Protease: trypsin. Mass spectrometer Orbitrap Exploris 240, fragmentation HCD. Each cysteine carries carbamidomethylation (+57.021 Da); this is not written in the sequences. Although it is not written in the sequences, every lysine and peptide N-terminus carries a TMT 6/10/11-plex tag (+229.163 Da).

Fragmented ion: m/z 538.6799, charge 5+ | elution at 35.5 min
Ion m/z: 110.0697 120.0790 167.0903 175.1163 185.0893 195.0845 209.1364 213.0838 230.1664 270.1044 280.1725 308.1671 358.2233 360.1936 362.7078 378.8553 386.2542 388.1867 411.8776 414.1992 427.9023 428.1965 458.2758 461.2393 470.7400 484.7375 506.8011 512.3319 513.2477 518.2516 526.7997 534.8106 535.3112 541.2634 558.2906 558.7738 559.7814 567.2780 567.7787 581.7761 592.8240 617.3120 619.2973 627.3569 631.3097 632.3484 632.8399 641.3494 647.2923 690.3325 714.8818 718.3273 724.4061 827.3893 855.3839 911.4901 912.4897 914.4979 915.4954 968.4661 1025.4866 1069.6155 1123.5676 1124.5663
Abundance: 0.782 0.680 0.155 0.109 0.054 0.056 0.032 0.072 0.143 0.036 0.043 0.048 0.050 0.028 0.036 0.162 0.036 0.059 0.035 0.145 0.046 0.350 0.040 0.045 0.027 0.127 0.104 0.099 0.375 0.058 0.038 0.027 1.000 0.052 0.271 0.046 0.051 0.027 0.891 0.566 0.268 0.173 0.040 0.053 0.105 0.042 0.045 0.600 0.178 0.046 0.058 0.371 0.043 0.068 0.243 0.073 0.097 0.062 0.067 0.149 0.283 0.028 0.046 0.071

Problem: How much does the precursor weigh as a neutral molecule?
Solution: Applying (m/z − 1.00728) × 5 yields 2688.363 Da.

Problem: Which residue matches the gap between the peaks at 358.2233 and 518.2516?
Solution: The gap equals 160.0283 and corresponds to cysteine (C) with carbamidomethylation, which has a residue mass of 160.0306.

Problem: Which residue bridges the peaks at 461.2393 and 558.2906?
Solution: They sit 97.0513 apart, and that matches proline (P) (residue mass 97.0528).

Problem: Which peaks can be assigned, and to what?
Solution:
175.1163: y1 +R
360.1936: y3 +GQ
461.2393: y4 +T
558.2906: y5 +P
458.2758: y6(2+) +K
506.8011: y7(2+) +P
1069.6155: y8 +G
535.3112: y8(2+)
592.8240: y9(2+) +D
641.3494: y10(2+) +P
427.9023: y10(3+)
714.8818: y11(2+) +F
358.2233: b1 +Q
518.2516: b2 +C
647.2923: b3 +E
718.3273: b4 +A
855.3839: b5 +H
428.1965: b5(2+)
968.4661: b6 +L
484.7375: b6(2+)
1025.4866: b7 +G
513.2477: b7(2+)
581.7761: b8(2+) +H
388.1867: b8(3+)
631.3097: b9(2+) +V
541.2634: y5-17
526.7997: y8-17(2+)
632.3484: y10-18(2+)
632.8399: y10-17(2+)
619.2973: a3
690.3325: a4
827.3893: a5
167.0903: int. GH-28
185.0893: int. PD-28
195.0845: int. GH
213.0838: int. PD
270.1044: int. PDG
308.1671: int. HLG
512.3319: int. GPK
627.3569: int. DGPK
724.4061: int. PDGPK
110.0697: H immonium
120.0790: F immonium
230.1664: tag ion

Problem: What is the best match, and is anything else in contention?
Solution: QCEAHLGHVFPDGPKPTGQR (confidence 99%)

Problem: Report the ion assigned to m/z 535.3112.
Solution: Peak at m/z 535.3112, assigned y8(2+): the last 8 residues (GPKPTGQR), charge 2+.